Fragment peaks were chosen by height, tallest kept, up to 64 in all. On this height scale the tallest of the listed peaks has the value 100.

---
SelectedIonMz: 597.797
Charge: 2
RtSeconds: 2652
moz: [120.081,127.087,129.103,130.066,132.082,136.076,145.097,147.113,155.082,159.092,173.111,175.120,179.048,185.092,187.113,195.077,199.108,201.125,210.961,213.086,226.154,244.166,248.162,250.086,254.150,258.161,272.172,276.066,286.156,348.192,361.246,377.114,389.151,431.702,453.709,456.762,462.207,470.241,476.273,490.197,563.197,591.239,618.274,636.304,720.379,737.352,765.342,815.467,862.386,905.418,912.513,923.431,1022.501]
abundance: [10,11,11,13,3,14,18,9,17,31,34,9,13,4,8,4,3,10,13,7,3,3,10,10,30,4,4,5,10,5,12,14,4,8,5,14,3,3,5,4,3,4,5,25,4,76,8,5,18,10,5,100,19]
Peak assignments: y1 at 147.11 | y2 at 248.16 | y3 at 361.25 | y4 at 476.27 | y5 at 636.30 | y6 at 737.35 | y7 at 923.43 | y8 at 1022.50 | y1-H2O at 129.10 | y7-H2O at 905.42 | y7-NH3++ at 453.71 | b2-H2O at 155.08 | b3-H2O at 254.15 | a2 at 145.10 | a3 at 244.17 | int(TV) at 201.13 | int(VW-CO) at 258.16 | int(C(cam)D) at 276.07 | int(VW) at 286.16 | int(TC(cam)D) at 377.11 | int(C(cam)DL) at 389.15 | int(TC(cam)DL) at 490.20 | int(WTC(cam)D) at 563.20 | imm(W) at 159.09
Assignment: ATVWTC(cam)DLTK
How sure: 0.99
Molecular formula: C52H83N13O17S | Calculated mass: 1193.5751 Da | Bond coverage: 8 of 9 | Measured neutral mass: 1193.579 Da

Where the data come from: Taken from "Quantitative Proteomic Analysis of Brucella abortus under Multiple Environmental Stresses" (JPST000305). Sample origin: Brucella abortus. Conditions of this sample: strain: 104-M; material: cells. enzyme=trypsin. The experiment used Q Exactive as its mass spectrometer.